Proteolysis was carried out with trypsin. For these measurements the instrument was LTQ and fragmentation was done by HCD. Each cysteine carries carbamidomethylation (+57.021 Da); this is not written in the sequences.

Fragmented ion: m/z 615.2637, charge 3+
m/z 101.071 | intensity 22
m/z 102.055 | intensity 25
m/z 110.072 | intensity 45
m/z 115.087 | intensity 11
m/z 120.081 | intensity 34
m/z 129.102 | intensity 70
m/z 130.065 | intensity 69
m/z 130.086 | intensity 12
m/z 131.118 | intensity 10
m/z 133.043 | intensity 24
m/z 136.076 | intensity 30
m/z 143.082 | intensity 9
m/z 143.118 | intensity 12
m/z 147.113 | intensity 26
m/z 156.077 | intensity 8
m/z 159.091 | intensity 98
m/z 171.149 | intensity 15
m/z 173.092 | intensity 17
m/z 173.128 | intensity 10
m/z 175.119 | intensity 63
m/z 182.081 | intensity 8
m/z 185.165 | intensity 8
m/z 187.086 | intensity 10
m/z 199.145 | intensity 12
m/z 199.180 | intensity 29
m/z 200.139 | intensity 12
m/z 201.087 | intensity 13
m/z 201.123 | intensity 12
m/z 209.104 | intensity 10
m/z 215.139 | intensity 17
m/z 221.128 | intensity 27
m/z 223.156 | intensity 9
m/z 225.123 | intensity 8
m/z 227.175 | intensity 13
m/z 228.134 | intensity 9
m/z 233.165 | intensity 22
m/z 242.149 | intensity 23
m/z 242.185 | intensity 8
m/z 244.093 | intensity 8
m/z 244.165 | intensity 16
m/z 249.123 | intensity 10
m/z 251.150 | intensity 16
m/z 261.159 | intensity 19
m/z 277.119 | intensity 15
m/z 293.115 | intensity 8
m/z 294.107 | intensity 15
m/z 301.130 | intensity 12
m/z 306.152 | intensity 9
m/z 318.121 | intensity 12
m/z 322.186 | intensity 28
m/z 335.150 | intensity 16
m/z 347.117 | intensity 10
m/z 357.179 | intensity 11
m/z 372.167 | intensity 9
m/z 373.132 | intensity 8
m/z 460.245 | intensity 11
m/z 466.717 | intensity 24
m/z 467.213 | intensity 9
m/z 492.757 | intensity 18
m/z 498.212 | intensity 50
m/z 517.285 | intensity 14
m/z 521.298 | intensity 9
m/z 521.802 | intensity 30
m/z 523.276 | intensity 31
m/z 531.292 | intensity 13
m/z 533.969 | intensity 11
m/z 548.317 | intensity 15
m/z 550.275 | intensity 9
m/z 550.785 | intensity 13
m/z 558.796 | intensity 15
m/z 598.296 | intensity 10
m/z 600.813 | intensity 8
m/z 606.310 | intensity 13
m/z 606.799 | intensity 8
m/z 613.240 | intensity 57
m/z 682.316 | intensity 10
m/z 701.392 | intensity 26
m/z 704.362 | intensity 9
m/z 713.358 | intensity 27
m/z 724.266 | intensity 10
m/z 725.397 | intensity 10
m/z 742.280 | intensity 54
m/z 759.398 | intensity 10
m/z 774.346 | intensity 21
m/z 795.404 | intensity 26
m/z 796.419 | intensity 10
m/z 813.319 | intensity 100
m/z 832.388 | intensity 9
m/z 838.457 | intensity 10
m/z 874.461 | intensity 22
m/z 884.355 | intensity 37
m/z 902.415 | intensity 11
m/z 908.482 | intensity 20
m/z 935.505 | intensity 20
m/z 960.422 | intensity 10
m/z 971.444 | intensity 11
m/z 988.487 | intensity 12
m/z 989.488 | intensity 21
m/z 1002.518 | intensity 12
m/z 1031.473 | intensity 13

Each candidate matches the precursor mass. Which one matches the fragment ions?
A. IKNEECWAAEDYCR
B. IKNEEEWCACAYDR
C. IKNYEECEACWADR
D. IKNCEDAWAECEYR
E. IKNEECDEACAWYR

A, sequence IKNEECWAAEDYCR.

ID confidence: 0.99
Fragment annotation:
y1 +R	175.119
y2 +C	335.150
y3 +Y	498.212
y4 +D	613.240
y5 +E	742.280
y6 +A	813.319
y7 +A	884.355
b2 +IK	242.185
b6	774.346
b7 +W	960.422
y2-NH3	318.121
y5-H2O	724.266
immonium E	102.055
immonium C(cam)	133.043
immonium Y	136.076
immonium W	159.091